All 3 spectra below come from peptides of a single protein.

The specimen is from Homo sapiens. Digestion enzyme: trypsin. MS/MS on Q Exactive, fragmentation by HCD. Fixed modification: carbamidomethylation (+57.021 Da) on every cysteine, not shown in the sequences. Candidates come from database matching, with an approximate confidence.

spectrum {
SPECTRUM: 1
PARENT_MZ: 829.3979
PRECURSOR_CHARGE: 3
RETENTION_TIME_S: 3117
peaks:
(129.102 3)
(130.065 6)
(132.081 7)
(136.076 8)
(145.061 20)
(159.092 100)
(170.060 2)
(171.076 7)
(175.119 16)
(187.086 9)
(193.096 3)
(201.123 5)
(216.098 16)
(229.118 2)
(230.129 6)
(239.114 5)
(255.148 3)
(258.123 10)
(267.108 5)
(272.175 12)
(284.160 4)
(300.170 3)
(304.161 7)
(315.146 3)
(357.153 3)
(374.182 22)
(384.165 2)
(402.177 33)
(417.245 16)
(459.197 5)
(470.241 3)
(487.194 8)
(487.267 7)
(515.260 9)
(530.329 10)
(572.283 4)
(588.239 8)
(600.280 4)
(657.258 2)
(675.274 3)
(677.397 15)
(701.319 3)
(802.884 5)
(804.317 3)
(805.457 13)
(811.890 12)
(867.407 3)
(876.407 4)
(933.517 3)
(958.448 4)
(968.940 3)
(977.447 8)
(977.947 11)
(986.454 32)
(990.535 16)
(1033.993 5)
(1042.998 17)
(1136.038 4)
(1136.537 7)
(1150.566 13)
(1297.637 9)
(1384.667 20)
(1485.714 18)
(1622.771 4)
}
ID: SGAWIGYEHTSFCGQQFILER 99%
What each peak is: 159.092 imm W, 402.177 b(4), 986.454 y(16)^2, 374.182 a(4), 1384.667 y(11), 145.061 b(2), 1485.714 y(12), 1042.998 y(17)^2, 216.098 b(3), 175.119 y(1), 417.245 y(3), 990.535 y(8), 677.397 y(5), 1150.566 y(9), 805.457 y(6), 811.890 y(13)^2, 272.175 internal WI-CO, 977.947 y(16)-NH3^2, 530.329 y(4), 258.123 internal AW, 1297.637 y(10), 515.260 b(5), 977.447 y(16)-H2O^2, 136.076 imm Y, 487.194 internal GYEH, 304.161 y(2), 487.267 a(5), 1136.537 y(18)^2 M+1, 230.129 internal AW-CO, 802.884 y(13)-H2O^2, 239.114 internal HT, 267.108 internal EH, 1033.993 y(17)-H2O^2, 572.283 b(6), 1136.038 y(18)^2, 1622.771 y(13), 876.407 y(14)^2, 933.517 y(7), 315.146 internal GAW, 867.407 y(14)-H2O^2, 300.170 internal WI, 384.165 b(4)-H2O

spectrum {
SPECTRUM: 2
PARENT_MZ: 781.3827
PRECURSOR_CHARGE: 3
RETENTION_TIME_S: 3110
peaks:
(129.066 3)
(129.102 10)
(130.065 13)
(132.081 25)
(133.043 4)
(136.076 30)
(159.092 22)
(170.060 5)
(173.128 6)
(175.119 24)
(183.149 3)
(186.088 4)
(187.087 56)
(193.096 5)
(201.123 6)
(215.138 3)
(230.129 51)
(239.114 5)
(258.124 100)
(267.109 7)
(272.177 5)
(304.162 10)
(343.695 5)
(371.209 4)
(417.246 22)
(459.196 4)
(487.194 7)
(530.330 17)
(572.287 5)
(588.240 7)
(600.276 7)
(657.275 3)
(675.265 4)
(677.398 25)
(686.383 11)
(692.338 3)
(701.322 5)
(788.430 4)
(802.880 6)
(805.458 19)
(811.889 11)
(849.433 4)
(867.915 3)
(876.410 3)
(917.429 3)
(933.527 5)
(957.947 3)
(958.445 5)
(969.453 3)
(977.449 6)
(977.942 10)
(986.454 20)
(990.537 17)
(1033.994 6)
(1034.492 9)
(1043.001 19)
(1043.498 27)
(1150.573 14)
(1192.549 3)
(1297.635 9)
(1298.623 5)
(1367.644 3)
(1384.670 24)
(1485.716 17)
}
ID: AWIGYEHTSFCGQQFILER 99%
What each peak is: 258.124 b(2), 230.129 a(2), 136.076 imm Y, 1043.498 y(17)^2 M+1, 677.398 y(5), 175.119 y(1), 1384.670 y(11), 417.246 y(3), 159.092 imm W, 986.454 y(16)^2, 805.458 y(6), 1043.001 y(17)^2, 530.330 y(4), 990.537 y(8), 1485.716 y(12), 1150.573 y(9), 811.889 y(13)^2, 304.162 y(2), 977.942 y(16)-NH3^2, 1297.635 y(10), 1034.492 y(17)-NH3^2, 487.194 internal GYEH, 267.109 internal EH, 977.449 y(16)-H2O^2, 802.880 y(13)-H2O^2, 1033.994 y(17)-H2O^2, 239.114 internal HT, 958.445 b(8), 933.527 y(7), 371.209 b(3), 788.430 y(6)-NH3, 133.043 imm C(cam), 186.088 internal GQ, 876.410 y(14)^2, 1367.644 y(11)-NH3, 957.947 y(15)^2, 1192.549 b(10)

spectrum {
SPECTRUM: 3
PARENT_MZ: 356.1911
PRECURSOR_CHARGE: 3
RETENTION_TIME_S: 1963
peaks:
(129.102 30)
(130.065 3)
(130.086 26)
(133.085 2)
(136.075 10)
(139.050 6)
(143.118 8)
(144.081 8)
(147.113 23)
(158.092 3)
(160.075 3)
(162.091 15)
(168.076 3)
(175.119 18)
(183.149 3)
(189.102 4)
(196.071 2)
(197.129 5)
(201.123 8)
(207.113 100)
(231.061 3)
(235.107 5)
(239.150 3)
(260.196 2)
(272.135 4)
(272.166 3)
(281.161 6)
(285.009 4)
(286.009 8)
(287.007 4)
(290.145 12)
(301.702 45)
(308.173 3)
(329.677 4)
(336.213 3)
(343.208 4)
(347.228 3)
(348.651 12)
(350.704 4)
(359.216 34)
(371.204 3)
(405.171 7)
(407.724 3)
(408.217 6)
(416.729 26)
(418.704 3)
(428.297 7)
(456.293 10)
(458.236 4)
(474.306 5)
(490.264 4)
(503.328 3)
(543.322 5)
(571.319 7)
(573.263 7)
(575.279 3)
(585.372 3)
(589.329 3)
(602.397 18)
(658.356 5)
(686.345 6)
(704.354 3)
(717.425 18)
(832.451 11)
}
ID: SFDN[+0.9840]VRSLK 99%
What each peak is: 207.113 a(2), 301.702 y(5)^2, 359.216 y(6)^2, 129.102 y(1)-H2O, 416.729 y(7)^2, 130.086 y(1)-NH3, 147.113 y(1), 602.397 y(5), 717.425 y(6), 832.451 y(7), 456.293 internal VRSL, 201.123 internal SL, 408.217 y(7)-NH3^2, 235.107 b(2), 490.264 y(8)^2, 350.704 y(6)-NH3^2, 458.236 internal N[+0.9840]VRS, 343.208 internal VRS, 347.228 y(3), 585.372 y(5)-NH3, 407.724 y(7)-H2O^2, 503.328 y(4), 371.204 internal N[+0.9840]VR, 231.061 internal DN[+0.9840], 260.196 y(2)

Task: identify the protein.
Beta-crystallin A3 (CRYBA1, P05813).

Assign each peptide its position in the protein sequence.
SFDNVRSLK (59-67), SGAWIGYEHTSFCGQQFILER (70-90), AWIGYEHTSFCGQQFILER (72-90).

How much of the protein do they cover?
Of the 215 residues in the protein, the peptides cover 30, or 14%.